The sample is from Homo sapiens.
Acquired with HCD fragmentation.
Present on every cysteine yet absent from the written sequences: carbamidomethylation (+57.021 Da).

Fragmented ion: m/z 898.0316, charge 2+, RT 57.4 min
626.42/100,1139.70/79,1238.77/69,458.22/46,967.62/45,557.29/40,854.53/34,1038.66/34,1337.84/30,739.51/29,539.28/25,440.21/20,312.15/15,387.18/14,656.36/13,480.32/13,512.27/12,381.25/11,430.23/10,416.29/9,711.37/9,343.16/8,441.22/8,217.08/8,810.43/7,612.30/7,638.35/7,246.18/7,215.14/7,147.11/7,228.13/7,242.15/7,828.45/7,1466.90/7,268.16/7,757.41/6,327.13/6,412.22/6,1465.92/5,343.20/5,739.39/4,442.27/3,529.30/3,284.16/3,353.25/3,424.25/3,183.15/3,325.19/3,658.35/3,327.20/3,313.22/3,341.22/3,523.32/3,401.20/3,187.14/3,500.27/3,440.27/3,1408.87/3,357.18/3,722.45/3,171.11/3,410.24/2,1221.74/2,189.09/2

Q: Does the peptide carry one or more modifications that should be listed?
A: Modified: yes (deamidation on N1).

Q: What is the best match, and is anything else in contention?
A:
1. N[Deamidated]TLGAVVTAIDIPLGLVK - 0.99

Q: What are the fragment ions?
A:
  147.11 y1
  171.11 int. LG
  187.14 int. TL-CO
  189.09 a2
  215.14 int. TL
  217.08 b2
  228.13 int. GAV
  242.15 int. LGA
  246.18 y2
  268.16 int. PLG
  312.15 b3-H2O
  327.20 int. GAVV
  341.22 int. LGAV
  343.20 int. TLGA
  381.25 int. IPLG
  387.18 b4
  401.20 int. TAID
  416.29 y4
  430.23 a5
  440.21 b5-H2O
  458.22 b5
  480.32 int. PLGLV
  529.30 a6
  539.28 b6-H2O
  557.29 b6
  626.42 y6
  638.35 b7-H2O
  656.36 b7
  739.39 b8-H2O
  739.51 y7
  757.41 b8
  810.43 b9-H2O
  828.45 b9
  854.53 y8
  967.62 y9
  1038.66 y10
  1139.70 y11
  1221.74 y12-NH3
  1238.77 y12
  1337.84 y13
  1408.87 y14

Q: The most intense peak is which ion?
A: The peak at m/z 626.42 is y6: the last 6 residues (PLGLVK), charge 1+.

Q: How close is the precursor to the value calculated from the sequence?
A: -0.9 ppm, based on a calculated m/z of 898.0324.